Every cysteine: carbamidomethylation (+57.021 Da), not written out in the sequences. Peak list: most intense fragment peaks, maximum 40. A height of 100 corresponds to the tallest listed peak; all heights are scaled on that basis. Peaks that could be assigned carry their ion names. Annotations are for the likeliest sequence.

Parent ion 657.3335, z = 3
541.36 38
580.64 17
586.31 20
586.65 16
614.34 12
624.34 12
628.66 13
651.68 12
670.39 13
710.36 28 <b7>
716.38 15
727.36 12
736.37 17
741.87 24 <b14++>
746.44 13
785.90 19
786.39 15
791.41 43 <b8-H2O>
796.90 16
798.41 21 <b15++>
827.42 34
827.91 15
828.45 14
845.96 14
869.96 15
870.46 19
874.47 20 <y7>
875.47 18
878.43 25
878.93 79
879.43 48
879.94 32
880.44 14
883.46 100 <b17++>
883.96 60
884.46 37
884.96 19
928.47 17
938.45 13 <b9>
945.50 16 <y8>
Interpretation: IIHGSDSVESAEKEIGLW 0.90
Elemental formula: C87H136N22O30
Precursor mass error: -0.3 ppm
Matched intensity: 27%
Protein: Nucleoside diphosphate kinase A (NME1, P15531)
Location: 116-133
Termini: one end was not made by the enzyme

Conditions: The origin of the sample is Homo sapiens. Digestion enzyme: chymotrypsin. Acquired on timsTOF Pro 2. Fragment masses are of low resolution, good to about 0.5 m/z.